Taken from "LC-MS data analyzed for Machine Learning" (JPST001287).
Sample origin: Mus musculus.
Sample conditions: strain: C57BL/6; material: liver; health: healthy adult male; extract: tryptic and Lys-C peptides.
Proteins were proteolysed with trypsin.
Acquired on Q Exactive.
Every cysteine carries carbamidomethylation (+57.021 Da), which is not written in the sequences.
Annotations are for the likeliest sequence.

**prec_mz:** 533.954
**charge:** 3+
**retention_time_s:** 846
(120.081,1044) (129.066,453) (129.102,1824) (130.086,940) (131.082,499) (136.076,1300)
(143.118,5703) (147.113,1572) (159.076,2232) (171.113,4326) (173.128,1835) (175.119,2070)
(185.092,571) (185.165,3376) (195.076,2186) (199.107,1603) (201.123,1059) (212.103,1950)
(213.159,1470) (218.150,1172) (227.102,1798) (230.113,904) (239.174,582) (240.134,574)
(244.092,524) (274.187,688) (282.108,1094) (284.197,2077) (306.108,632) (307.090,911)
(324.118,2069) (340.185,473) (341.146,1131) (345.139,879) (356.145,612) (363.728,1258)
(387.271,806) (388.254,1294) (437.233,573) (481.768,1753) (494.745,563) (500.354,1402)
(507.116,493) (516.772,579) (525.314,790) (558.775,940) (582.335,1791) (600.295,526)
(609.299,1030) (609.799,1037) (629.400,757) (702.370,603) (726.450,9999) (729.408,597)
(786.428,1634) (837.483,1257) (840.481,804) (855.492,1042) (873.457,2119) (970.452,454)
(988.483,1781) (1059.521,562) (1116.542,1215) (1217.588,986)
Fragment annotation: Imm-F at 120.081, y1-H2O at 129.102, y1-NH3 at 130.086, a2 at 143.118, y1 at 147.113, b2 at 171.113, y2-NH3 at 201.123, y2 at 218.150, internal TGA at 230.113, internal GAD at 244.092, b3 at 284.197, internal TGAD at 345.139, y4 at 388.254, y9 2+ at 437.233, y10 2+ at 494.745, y5 at 525.314, y12 2+ at 558.775, y6 at 582.335, y13-H2O 2+ at 600.295, y13 2+ at 609.299, y13 2+ 13C at 609.799, y7 at 729.408, y8 at 786.428, y9 at 873.457, y10 at 988.483, y11 at 1059.521, y12 at 1116.542, y13 at 1217.588
Proposed peptide: AVLVTGADSGFGHGLAK
Chance of being right: 0.99
Alternatives: n/a
Modified residues: none
Chemical formula: C71H114N20O22
Theoretical neutral mass: 1598.8417 Da
Bond coverage: 14 of 16
Species: Mus musculus
Observed mass: 1598.840 Da
Probable second peptide in the scan: NPEPELLVR/2 at m/z 533.80, with y1 at 175.119, b2 at 212.103, y2 at 274.187, b3 at 341.146, y3 at 387.271, y4 at 500.354, y5 at 629.400, y6 at 726.450, y7 at 855.492